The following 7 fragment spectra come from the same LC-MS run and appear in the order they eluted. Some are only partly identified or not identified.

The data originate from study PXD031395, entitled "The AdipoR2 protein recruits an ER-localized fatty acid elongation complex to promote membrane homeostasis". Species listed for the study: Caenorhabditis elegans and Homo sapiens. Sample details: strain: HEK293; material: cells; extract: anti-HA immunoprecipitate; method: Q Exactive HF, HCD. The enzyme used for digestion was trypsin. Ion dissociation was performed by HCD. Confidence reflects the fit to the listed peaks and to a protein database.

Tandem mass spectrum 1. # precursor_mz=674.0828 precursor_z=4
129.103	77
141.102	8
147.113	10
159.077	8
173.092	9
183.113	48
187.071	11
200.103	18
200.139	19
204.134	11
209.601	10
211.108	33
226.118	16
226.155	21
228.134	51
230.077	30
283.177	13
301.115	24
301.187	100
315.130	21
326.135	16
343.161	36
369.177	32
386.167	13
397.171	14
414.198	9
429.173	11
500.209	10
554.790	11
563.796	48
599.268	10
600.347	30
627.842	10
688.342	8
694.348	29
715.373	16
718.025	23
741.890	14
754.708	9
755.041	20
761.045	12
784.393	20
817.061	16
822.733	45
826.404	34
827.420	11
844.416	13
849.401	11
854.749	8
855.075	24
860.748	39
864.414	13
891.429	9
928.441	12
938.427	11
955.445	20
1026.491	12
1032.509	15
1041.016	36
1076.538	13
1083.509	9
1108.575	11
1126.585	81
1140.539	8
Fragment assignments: 129.10 y1-H2O, 147.11 y1, 159.08 internal DA-CO, 187.07 internal DA, 200.10 internal AQ, 200.14 a2, 204.13 y2, 211.11 b2-NH3, 226.16 internal PK, 228.13 b2, 230.08 internal ND, 283.18 y3-H2O, 301.12 internal NDA, 301.19 y3, 315.13 internal DAQ, 326.14 b3-NH3, 343.16 b3, 386.17 internal DAQA, 397.17 b4-NH3, 414.20 b4, 429.17 internal NDAQ, 554.79 y11-H2O++, 563.80 y11++, 599.27 internal PKEED, 600.35 y6, 627.84 y12++, 694.35 y19+++, 715.37 y7, 718.03 y20+++, 741.89 y14++, 784.39 y22+++, 822.73 y23+++, 826.40 y8-H2O, 844.42 y8, 860.75 y24+++, 928.44 y17++, 1032.51 y19-NH3++, 1041.02 y19++, 1076.54 y20++, 1108.58 y11-H2O, 1126.59 y11
Potential peptides: {"LNDAQAPKEEDNNKPGKEDGNKPGK": "99%"}
Share of listed intensity explained: 76%
Order not fixed by the main ion series: P7-K8, E9-D11, P15-K17, G20-K22

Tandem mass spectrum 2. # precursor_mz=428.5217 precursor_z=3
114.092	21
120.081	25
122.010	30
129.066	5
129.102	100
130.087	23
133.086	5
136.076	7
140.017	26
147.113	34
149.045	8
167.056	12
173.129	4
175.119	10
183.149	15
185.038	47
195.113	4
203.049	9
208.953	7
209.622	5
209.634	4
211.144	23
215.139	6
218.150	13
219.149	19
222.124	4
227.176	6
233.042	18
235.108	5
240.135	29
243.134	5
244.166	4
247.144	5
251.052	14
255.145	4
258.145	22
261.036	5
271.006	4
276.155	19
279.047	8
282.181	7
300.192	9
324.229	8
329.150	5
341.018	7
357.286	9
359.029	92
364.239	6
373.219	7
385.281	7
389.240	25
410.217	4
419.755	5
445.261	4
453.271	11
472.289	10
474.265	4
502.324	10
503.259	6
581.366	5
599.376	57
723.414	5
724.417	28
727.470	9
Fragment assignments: 129.10 y1-H2O, 130.09 y1-NH3, 147.11 y1, 251.05 a2, 258.15 y2-H2O, 261.04 b2-H2O, 276.16 y2, 279.05 b2, 300.19 y5++, 324.23 internal PLL, 364.24 y6++, 389.24 y3, 419.76 y7-H2O++, 453.27 internal PLLE, 502.32 y4, 503.26 y8++, 581.37 y5-H2O, 599.38 y5, 727.47 y6
Potential peptides: {"EC(mmts)C(mmts)EKPLLEK": "99%"}
Share of listed intensity explained: 39%
Order not fixed by the main ion series: E1-C2, C3-E4

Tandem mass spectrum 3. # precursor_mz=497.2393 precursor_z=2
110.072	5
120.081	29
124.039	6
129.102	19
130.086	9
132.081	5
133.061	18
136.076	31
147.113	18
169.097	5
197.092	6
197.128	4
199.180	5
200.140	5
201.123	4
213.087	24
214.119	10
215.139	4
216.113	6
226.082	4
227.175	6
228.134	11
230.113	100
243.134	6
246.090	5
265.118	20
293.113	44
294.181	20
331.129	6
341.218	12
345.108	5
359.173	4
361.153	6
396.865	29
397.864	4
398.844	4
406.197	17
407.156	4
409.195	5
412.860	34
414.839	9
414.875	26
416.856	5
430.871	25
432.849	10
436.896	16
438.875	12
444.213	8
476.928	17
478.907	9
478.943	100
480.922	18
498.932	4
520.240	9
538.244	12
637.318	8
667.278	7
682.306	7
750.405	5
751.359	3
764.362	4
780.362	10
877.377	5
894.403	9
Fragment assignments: 129.10 y1-H2O, 130.09 y1-NH3, 147.11 y1, 197.09 b2-NH3, 214.12 b2, 409.20 y3, 667.28 y5, 780.36 y6, 877.38 y7-NH3, 894.40 y7
Potential peptides: {"VNLEEC(mmts)LK": "90%"}
Share of listed intensity explained: 11%
Order not fixed by the main ion series: C6-L7

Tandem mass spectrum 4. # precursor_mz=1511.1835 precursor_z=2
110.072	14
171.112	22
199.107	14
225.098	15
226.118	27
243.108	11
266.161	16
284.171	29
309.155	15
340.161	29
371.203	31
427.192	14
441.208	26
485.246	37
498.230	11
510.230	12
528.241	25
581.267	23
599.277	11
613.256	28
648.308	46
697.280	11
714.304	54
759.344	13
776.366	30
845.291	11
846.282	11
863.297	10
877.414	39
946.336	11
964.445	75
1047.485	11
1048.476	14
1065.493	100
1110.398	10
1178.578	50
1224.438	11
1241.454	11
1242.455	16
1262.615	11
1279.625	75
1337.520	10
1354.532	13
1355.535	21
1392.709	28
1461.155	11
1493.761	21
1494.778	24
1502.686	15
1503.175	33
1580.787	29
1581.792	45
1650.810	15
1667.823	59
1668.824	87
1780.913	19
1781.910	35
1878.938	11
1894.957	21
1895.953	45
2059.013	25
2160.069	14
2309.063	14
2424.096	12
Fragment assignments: 110.07 imm(H), 171.11 a2, 199.11 b2, 225.10 internal SH, 226.12 internal PQ, 243.11 internal QN, 266.16 y2-H2O, 284.17 y2, 309.16 b3-H2O, 340.16 internal PQN, 371.20 y3, 427.19 internal PQNS, 441.21 b4, 485.25 y4, 498.23 internal PQNSA, 510.23 b5-H2O, 528.24 b5, 581.27 b6-H2O, 599.28 b6, 613.26 internal PQNSAD, 648.31 y5, 697.28 b7-NH3, 714.30 b7, 759.34 y6-NH3, 776.37 y6, 845.29 b8-H2O, 863.30 b8, 877.41 y7, 946.34 b9-H2O, 964.45 y8, 1047.49 y9-H2O, 1048.48 y9-NH3, 1065.49 y9, 1178.58 y10, 1224.44 b11-NH3, 1241.45 b11, 1242.46 b11 M+1, 1279.63 y11, 1337.52 b12-NH3, 1354.53 b12, 1355.54 b12 M+1, 1392.71 y12, 1493.76 y13, 1580.79 y14, 1581.79 y14 M+1, 1667.82 y15, 1668.82 y15 M+1, 1780.91 y16, 1781.91 y16 M+1, 1894.96 y17, 1895.95 y17 M+1
Potential peptides: {"TPQNSADC(mmts)TYNLSSTLTLTSTQYNSHK": "99%"}
Share of listed intensity explained: 88%
Order not fixed by the main ion series: T1-P2, Q3-N4, T9-Y10, H26-K27

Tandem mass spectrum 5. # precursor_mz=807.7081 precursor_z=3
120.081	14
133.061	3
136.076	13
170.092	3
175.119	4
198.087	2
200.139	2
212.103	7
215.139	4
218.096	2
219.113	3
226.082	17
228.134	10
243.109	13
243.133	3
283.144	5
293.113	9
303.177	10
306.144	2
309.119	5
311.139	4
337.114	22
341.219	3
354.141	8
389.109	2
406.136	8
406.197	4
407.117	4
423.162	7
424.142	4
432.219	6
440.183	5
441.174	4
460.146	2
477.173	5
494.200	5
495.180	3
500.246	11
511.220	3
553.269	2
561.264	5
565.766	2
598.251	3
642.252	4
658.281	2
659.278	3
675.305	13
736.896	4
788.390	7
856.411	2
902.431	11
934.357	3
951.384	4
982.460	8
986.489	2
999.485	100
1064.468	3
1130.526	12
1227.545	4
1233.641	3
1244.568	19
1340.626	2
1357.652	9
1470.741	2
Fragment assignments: nothing assigned
Potential peptides: no reliable match

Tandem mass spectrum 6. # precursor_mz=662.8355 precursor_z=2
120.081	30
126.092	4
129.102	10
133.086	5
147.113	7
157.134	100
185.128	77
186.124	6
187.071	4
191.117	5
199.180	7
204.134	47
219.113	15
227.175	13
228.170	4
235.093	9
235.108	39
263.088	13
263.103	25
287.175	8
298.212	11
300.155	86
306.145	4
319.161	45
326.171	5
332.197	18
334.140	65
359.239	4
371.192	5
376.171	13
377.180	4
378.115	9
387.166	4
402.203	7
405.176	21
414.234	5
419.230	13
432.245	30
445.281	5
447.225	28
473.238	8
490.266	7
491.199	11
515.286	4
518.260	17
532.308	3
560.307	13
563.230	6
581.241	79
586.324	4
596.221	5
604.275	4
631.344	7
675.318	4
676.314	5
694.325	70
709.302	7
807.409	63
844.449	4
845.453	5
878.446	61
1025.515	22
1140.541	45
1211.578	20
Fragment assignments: 120.08 imm(F), 129.10 y1-H2O, 147.11 y1, 157.13 a2, 185.13 b2, 186.12 y2-H2O, 187.07 internal AD, 191.12 internal FA-CO, 199.18 internal LL-CO, 204.13 y2, 219.11 internal FA, 227.18 internal LL, 235.09 internal LC(mmts)-CO, 235.11 internal DF-CO, 263.09 internal LC(mmts), 263.10 internal DF, 298.21 internal ALL, 300.16 b3, 319.16 y3, 332.20 internal FAL, 334.14 internal ADF, 376.17 internal LLC(mmts), 378.12 internal C(mmts)LD, 405.18 internal ADFA, 414.23 y4-H2O, 419.23 a4, 432.25 y4, 445.28 internal FALL, 447.23 b4, 490.27 a5, 491.20 internal LC(mmts)LD, 518.26 b5, 563.23 y5-H2O, 581.24 y5, 631.34 b6, 676.31 y6-H2O, 694.33 y6, 807.41 y7, 878.45 y8, 1025.52 y9, 1140.54 y10, 1211.58 y11
Potential peptides: {"LADFALLC(mmts)LDGK": "99%"}
Share of listed intensity explained: 91%
Order not fixed by the main ion series: none

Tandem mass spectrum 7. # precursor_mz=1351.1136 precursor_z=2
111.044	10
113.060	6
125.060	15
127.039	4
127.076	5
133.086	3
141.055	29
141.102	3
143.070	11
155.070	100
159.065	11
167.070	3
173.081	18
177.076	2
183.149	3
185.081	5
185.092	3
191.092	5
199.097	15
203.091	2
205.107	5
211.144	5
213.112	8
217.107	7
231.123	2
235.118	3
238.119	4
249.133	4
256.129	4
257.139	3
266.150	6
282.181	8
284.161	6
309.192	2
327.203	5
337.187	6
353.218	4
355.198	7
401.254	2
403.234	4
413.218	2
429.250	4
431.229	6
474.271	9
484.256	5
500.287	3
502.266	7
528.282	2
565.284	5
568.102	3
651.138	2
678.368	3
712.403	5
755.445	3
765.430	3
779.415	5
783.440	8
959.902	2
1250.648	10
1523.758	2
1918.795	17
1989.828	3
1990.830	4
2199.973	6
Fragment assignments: 141.10 a2, 238.12 b3-H2O, 256.13 b3, 266.15 internal PSV-H2O, 282.18 internal PLA, 284.16 internal PSV, 327.20 a4, 337.19 b4-H2O, 355.20 b4, 429.25 internal FPLA, 431.23 internal PSVF, 474.27 a5, 484.26 b5-H2O, 502.27 b5, 528.28 internal PSVFP, 565.28 y5, 568.10 internal PC(mmts)C(mmts)GD, 678.37 y6, 712.40 b7, 755.45 a8, 765.43 b8-H2O, 779.42 y7, 783.44 b8, 959.90 y18++, 1250.65 y12, 1523.76 y15, 1918.80 y18, 1989.83 y19, 1990.83 y19 M+1, 2199.97 y21
Potential peptides: {"APSVFPLAPC(mmts)C(mmts)GDTPSSTVTLGC(mmts)LVK": "90%"}
Share of listed intensity explained: 34%
Order not fixed by the main ion series: A1-S3, P6-L7, P9-C11, G12-T14, P15-V19, G22-K26